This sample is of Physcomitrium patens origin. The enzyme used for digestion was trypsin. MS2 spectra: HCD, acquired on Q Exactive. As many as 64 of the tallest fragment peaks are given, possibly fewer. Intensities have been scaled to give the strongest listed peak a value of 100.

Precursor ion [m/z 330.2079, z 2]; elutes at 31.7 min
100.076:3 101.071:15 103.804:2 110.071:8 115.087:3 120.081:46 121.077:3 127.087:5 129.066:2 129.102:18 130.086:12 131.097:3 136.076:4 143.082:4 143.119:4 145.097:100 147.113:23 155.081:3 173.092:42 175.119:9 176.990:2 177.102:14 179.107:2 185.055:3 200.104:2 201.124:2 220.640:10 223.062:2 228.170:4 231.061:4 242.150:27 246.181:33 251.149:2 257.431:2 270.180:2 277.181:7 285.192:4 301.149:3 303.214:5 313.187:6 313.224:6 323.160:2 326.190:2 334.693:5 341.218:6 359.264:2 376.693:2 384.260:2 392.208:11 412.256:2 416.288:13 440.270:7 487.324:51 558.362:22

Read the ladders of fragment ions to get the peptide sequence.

Taking the precursor at m/z 330.2079 with its charge of 2+, we get a neutral mass of 658.401 Da.

y ladder from the C-terminus, baseline water + proton = 19.018:
y1 147.113: +128.095 = K
y2 246.181: +99.068 = V
y3 359.264: +113.083 = L/I
y4 416.288: +57.024 = G
y5 487.324: +71.036 = A
y6 558.362: +71.038 = A
From the end of the y ladder to the whole peptide (MH+): 101.05 = T

b ladder (N-terminus first), start = proton (1.007):
b2 173.092: +172.085 = tentatively A + T, order unknown
b(n) 301.149: +128.057 = tentatively Q, or A + G, order unknown
The gap from the last b ion to the whole peptide (MH+, less water) is 340.25, which corresponds to residues not identified by this step

Result: TAAGIVK, 658.401 Da (calculated). Telling L from I takes more than these masses.

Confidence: firm
Ion assignments:
- y1, 147.113
- y2, 246.181
- y3, 359.264
- y4, 416.288
- y5, 487.324
- y6, 558.362
- b2, 173.092
- b4, 301.149
- y1-H2O, 129.102
- y1-NH3, 130.086
- y2-H2O, 228.170
- b2-H2O, 155.081
- a2, 145.097
- internal AG-CO, 101.071
- internal AA-CO, 115.087
- internal AG, 129.066
- internal AA, 143.082
- internal AAG, 200.104
- internal AGI, 242.150
- internal GIV, 270.180
- internal AAGI, 313.187
- internal AGIV, 341.218